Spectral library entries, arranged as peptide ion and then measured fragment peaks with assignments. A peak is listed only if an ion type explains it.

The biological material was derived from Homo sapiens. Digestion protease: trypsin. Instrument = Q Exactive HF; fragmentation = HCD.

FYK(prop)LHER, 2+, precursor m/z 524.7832
84.045	71	Imm-E-H2O
86.097	994	Imm-L/I
110.072	61	Imm-H
112.088	40	Imm-R-NH3
120.082	999	Imm-F
136.076	519	Imm-Y
175.120	489	y1
283.145	622	a2
304.162	191	y2
311.140	63	b2
348.194	87	YK(prop) internal
369.718	232	y5^2
424.196	45	y3-NH3
441.222	426	y3
451.247	292	y6^2
467.272	47	a3
495.263	253	b3
554.306	680	y4
721.402	85	y5-NH3
738.428	961	y5
901.488	233	y6
Chance of being right: 90%

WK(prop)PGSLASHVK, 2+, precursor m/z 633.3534
110.072	43	Imm-H
129.103	68	y1-H2O
147.113	35	y1
159.092	608	Imm-W
229.155	13	y2-NH3
246.182	23	y2
343.213	19	a2
354.182	52	b2-NH3
371.209	274	b2
383.241	49	y3
448.254	57	y9^2
470.274	57	y4
540.316	47	y10^2
541.312	34	y5
624.840	22	p-NH3^2
654.394	14	y6
741.426	14	y7
877.499	43	y9-H2O
895.503	999	y9
Chance of being right: 90%

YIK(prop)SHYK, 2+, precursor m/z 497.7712
84.082	190	Imm-K-NH3
86.097	363	Imm-L/I
101.108	14	Imm-K
110.072	66	Imm-H
129.103	144	y1-H2O
130.087	55	y1-NH3
136.076	999	Imm-Y
147.113	98	y1
225.098	64	SH internal
249.160	815	a2
277.155	74	b2
298.215	17	IK(prop) internal
301.130	43	HY internal
310.177	119	y2
359.698	46	y5^2
388.162	41	SHY internal
391.209	47	K(prop)SH-H2O internal
407.239	15	y6-H2O^2
409.220	95	K(prop)SH internal
416.240	131	y6^2
447.236	120	y3
461.275	48	b3
534.268	215	y4
572.285	80	K(prop)SHY internal
657.375	30	a5
685.369	43	b5
700.379	46	y5-H2O
718.389	769	y5
831.475	154	y6
Chance of being right: 90%